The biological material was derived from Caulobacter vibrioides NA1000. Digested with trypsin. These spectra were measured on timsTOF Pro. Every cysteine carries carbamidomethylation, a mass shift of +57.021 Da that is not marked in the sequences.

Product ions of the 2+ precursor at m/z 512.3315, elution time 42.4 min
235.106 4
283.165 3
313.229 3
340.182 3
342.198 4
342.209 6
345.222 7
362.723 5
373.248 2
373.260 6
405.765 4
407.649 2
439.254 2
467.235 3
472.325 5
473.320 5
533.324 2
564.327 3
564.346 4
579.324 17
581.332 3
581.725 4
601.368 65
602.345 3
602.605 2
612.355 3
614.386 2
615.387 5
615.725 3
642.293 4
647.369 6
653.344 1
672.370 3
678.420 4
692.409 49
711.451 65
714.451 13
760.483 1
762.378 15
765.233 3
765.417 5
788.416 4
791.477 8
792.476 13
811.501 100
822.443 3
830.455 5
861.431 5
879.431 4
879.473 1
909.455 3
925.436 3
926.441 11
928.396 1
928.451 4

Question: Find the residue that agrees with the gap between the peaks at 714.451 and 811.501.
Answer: The two peaks differ by 97.050; this matches proline (P), residue mass 97.053.

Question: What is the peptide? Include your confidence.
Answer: IVPLEVVVR
Reliability: confident, 99%

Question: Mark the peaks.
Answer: y3 (373.260), y4 (472.325), y5 (601.368), y6 (714.451), y7 (811.501), int(VPLE) (439.254)

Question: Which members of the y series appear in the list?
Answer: y3, y4, y5, y6 and y7.